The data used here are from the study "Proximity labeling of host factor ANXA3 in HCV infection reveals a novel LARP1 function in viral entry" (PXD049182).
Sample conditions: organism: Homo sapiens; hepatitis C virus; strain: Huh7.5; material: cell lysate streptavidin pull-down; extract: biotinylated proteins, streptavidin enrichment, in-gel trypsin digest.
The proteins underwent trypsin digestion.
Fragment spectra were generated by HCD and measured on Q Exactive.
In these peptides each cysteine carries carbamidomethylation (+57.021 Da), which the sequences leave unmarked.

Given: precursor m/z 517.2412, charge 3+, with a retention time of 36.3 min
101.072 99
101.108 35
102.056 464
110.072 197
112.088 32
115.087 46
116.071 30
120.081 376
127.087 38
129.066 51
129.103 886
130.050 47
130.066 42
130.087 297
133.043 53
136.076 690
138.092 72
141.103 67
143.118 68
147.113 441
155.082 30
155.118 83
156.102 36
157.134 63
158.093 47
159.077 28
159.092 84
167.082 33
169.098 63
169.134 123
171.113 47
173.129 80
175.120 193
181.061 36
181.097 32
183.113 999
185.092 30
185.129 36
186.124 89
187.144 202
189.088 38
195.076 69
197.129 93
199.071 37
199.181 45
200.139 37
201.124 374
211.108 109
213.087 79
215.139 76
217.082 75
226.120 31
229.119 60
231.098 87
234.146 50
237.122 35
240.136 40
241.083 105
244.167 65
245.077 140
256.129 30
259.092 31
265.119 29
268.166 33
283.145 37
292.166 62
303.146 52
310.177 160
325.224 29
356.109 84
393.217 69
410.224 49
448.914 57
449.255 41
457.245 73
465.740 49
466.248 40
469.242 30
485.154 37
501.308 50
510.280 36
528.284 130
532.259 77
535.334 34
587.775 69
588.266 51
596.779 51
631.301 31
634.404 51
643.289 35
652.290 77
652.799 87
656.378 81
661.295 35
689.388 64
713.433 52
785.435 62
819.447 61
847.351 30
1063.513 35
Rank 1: EVEEDEYKAFYK [almost certain]
Theoretical neutral mass: 1548.6984 Da
Share of listed intensity explained: 46%
Protein match: Endoplasmin (HSP90B1, P14625)
Protein positions: 349-360
Precursor neutral mass: 1548.702 Da
Ion assignments: 101.11 is immonium K; 102.06 is a1; 120.08 is immonium F; 129.10 is y1-H2O; 130.09 is y1-NH3; 136.08 is immonium Y; 147.11 is y1; 201.12 is a2; 211.11 is b2-H2O; 229.12 is b2; 256.13 is y4-NH3++; 292.17 is y2-H2O; 310.18 is y2; 410.22 is y6++; 457.25 is y3; 465.74 is y7-H2O++; 528.28 is y4; 532.26 is y8++; 587.78 is y9-H2O++; 588.27 is y9-NH3++; 596.78 is y9++; 656.38 is y5; 661.30 is y10++; 819.45 is y6; 1063.51 is y8